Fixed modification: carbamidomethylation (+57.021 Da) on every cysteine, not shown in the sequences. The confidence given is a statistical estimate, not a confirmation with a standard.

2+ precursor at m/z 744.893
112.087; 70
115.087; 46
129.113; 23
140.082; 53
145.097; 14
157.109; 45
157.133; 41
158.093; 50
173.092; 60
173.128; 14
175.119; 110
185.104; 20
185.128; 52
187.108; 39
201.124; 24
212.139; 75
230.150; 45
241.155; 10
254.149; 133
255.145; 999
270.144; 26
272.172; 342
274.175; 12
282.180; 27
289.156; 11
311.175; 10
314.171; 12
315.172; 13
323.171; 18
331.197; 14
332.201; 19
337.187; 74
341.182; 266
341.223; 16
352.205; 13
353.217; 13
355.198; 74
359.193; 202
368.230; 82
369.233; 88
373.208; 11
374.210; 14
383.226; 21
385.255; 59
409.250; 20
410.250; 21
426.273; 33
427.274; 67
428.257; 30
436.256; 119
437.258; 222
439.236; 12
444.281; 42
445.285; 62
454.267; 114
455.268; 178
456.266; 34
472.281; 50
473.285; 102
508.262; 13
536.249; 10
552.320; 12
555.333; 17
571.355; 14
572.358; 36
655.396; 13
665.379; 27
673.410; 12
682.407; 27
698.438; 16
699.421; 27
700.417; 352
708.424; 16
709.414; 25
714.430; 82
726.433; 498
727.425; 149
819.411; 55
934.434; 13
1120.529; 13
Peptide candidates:
1. AIALSVDPVDSHHK - leaning
Observed mass: 1487.771 Da
Ions assigned: y7 (819.411), b2 (185.128), a2 (157.133), y4 (508.262), y8 (934.434), y10 (1120.529)

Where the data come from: Protein digestion was performed with trypsin. MS2 spectra: HCD, acquired on Q Exactive.